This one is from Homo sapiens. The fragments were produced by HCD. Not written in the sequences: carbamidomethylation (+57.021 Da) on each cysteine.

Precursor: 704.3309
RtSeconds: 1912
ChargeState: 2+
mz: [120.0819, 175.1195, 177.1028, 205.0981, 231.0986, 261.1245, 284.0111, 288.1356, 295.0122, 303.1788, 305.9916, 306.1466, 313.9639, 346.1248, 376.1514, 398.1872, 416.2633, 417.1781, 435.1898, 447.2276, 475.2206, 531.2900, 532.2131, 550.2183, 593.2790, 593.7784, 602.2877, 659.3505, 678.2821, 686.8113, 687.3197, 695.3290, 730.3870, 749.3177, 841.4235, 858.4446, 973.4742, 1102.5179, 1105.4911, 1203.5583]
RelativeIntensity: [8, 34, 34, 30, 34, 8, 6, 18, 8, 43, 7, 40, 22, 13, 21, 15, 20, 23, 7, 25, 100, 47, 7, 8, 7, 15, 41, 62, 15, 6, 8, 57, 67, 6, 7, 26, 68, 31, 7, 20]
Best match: GFTEDQAQDIQR
Match confidence: 99%
Also possible: none found
PTMs: none; Chemical formula: C58H90N18O23; Explained intensity: 77%
Peak assignments: 120.0819 (imm. F), 175.1195 (y1), 177.1028 (a2), 205.0981 (b2), 231.0986 (int. TE), 288.1356 (b3-18), 303.1788 (y2), 306.1466 (b3), 346.1248 (int. TED), 416.2633 (y3), 417.1781 (b4-18), 435.1898 (b4), 531.2900 (y4), 550.2183 (b5), 593.2790 (y10-18(2+)), 593.7784 (y10-17(2+)), 602.2877 (y10(2+)), 659.3505 (y5), 678.2821 (b6), 695.3290 (p-18(2+)), 730.3870 (y6), 749.3177 (b7), 841.4235 (y7-17), 858.4446 (y7), 973.4742 (y8), 1102.5179 (y9), 1105.4911 (b10), 1203.5583 (y10)